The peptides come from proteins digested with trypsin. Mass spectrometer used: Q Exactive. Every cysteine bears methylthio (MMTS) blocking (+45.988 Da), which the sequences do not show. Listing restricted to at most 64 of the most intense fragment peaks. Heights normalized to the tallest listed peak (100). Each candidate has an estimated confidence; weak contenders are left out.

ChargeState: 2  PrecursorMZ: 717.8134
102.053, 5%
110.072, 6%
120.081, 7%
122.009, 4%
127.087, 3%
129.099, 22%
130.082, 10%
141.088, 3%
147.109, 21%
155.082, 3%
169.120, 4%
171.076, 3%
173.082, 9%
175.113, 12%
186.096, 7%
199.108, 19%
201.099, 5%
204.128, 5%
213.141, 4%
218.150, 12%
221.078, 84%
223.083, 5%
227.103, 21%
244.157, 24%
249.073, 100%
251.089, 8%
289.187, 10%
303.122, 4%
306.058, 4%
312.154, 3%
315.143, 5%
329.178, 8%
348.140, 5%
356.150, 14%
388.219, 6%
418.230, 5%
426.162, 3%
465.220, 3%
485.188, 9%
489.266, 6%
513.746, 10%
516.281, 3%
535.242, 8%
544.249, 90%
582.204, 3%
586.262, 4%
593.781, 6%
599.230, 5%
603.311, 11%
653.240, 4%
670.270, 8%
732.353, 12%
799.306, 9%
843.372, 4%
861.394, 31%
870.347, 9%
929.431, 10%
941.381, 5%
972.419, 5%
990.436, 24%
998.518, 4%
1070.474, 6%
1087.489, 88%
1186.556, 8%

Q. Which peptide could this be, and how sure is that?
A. CVVPEEENAEAAK 99%

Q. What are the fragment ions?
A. Imm-E 102.053, a(1) 122.009, internal-PE-CO 199.108, y(2) 218.150, a(2) 221.078, internal-PE 227.103, b(2) 249.073, y(3) 289.187, b(3) 348.140, y(4) 418.230, internal-PEEE 485.188, y(5) 489.266, y(10)-H2O++ 535.242, y(10)++ 544.249, y(11)++ 593.781, internal-PEEEN 599.230, y(6) 603.311, internal-PEEENA 670.270, y(7) 732.353, y(8) 861.394, y(9)-H2O 972.419, y(9) 990.436, y(10) 1087.489, y(11) 1186.556

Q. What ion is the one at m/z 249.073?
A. m/z 249.073 is b(2): the first 2 residues (CV), charge 1+.

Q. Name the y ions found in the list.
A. y2, y3, y4, y5, y6, y7, y8, y9, y10 and y11.

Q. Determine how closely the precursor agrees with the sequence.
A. Calculation gives m/z 717.8156, hence an error of -3.1 ppm.

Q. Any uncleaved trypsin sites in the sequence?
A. Count: 0.